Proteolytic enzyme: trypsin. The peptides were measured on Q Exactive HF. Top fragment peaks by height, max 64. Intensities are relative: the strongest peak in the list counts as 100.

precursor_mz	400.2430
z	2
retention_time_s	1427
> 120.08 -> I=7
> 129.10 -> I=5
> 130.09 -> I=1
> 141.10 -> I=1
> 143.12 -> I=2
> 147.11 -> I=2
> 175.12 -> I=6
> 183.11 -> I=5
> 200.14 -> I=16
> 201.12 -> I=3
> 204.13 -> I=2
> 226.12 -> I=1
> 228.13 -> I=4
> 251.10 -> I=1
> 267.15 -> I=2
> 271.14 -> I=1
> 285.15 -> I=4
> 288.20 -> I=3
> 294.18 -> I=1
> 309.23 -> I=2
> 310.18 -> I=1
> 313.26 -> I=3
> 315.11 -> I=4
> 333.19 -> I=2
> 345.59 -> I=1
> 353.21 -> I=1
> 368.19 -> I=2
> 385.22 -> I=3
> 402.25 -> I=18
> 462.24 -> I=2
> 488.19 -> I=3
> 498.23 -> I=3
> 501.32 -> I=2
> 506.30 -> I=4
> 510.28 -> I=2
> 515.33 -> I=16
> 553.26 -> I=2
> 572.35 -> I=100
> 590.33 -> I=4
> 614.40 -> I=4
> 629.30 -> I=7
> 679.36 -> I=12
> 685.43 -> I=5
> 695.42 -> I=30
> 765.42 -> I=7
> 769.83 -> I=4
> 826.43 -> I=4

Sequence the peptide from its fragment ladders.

Precursor m/z 400.2430 at 2+ works out to 798.471 Da neutral mass.

Here is the y series, read from the C-terminus and starting from water plus a proton (19.018):
y1 175.12: +156.10 = R
y2 288.20: +113.08 = L/I
y3 402.25: +114.05 = N
y4 515.33: +113.08 = L/I
y5 572.35: +57.02 = G
y6 685.43: +113.08 = L/I
Whole peptide (MH+) minus the last y ion: 114.05 = N

b fragments, read from the N-terminus, starting with one proton (1.007):
b2 228.13: +227.12 = maybe A + R, or L/I + N, or Q + V; order not shown
b3 285.15: +57.02 = G

The peptide comes out as NLGLNIR, calculated mass 798.471 Da. Note that the steps do not separate L from I.

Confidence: 0.99
Annotation: 572.35 y_5, 402.25 y_3, 200.14 a_2, 515.33 y_4, 175.12 y_1, 685.43 y_6, 228.13 b_2, 285.15 b_3, 385.22 y_3-NH3, 288.20 y_2, 267.15 b_3-H2O